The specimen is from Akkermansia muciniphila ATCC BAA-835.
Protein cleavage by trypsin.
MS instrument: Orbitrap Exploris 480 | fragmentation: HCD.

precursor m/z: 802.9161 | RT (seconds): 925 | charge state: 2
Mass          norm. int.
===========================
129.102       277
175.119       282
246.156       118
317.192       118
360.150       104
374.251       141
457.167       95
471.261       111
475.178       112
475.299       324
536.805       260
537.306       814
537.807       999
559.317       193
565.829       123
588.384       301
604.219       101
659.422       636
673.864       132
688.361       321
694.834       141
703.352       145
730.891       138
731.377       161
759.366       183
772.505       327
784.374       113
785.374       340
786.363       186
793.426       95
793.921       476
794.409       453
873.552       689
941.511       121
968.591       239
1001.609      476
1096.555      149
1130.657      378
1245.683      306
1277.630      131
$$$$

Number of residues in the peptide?
It contains 15 residues.

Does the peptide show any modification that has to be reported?
No reportable modification.

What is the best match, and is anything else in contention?
SGNTDEQTIALTKAR
Confidence in the match: 99%
Lower-ranked matches: none in contention

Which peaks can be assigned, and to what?
y8	873.552
y6	659.422
y9	1001.609
p-H2O^2	793.921
p-NH3^2	794.409
y10	1130.657
y7	772.505
y4	475.299
y11	1245.683
y5	588.384
y1	175.119
y3	374.251
y13^2	730.891
y12^2	673.864
y10^2	565.829
y2	246.156
b5	475.178
b4	360.150
b6	604.219
b5-H2O	457.167

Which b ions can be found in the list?
b4, b5 and b6.

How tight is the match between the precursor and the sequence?
That is an error of +0.7 ppm, since the calculated m/z is 802.9156.

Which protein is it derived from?
Bifunctional chorismate mutase/prephenate dehydratase (Amuc_0009, B2UL67), residues 21 to 35.